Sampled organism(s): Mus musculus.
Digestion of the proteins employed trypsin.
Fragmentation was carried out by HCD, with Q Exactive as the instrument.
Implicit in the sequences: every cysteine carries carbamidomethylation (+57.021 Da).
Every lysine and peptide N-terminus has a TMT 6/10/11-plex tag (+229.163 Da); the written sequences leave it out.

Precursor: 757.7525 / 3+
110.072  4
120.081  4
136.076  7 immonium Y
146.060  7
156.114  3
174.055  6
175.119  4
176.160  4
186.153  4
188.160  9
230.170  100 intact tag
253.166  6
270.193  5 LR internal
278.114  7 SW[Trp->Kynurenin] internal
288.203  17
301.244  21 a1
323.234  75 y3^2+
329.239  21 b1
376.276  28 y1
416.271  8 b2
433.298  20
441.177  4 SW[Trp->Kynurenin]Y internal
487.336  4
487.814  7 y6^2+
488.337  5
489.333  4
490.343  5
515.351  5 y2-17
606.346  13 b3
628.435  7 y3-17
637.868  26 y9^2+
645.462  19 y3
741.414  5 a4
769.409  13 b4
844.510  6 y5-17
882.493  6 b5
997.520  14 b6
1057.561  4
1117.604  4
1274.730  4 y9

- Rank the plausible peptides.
  VSW[Trp->Kynurenin]YLDGNEITDLRK
Assignment confidence: highly likely, 90%

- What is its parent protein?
  Titin (Ttn, A2ASS6), residues 5781 to 5795.